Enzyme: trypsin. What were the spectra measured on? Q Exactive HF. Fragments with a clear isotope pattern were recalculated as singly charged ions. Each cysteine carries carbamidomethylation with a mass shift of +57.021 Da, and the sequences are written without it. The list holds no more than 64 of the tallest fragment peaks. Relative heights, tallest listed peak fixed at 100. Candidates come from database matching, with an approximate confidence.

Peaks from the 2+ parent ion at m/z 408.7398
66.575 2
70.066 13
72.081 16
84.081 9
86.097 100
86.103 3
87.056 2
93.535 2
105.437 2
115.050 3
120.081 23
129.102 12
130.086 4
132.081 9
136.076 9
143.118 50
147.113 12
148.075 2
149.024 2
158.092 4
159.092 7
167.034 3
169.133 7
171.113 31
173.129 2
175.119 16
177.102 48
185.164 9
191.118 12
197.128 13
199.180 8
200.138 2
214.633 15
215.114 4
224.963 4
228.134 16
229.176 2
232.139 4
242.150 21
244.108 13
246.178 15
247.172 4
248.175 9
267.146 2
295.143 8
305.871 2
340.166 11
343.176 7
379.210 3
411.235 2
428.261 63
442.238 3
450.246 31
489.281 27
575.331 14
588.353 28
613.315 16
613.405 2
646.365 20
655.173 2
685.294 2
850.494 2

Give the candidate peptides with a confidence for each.
GLAFPVGR - high

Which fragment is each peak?
m/z 70.07: imm P
m/z 72.08: imm V
m/z 86.10: imm L/I
m/z 120.08: imm F
m/z 143.12: a2
m/z 158.09: y1-NH3
m/z 169.13: int PV-CO
m/z 171.11: b2
m/z 175.12: y1
m/z 197.13: int PV
m/z 214.63: y4(2+)
m/z 215.11: y2-NH3
m/z 232.14: y2
m/z 242.15: b3
m/z 411.24: y4-NH3
m/z 428.26: y4
m/z 575.33: y5
m/z 646.37: y6

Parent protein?
Histone H2A (BJF96_g10051, A0A2J8E8P5), residues 25 to 32.

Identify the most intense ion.
Peak m/z 86.097 -> imm L/I: the immonium ion of leucine or isoleucine.

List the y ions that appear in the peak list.
y1, y2, y4, y5 and y6.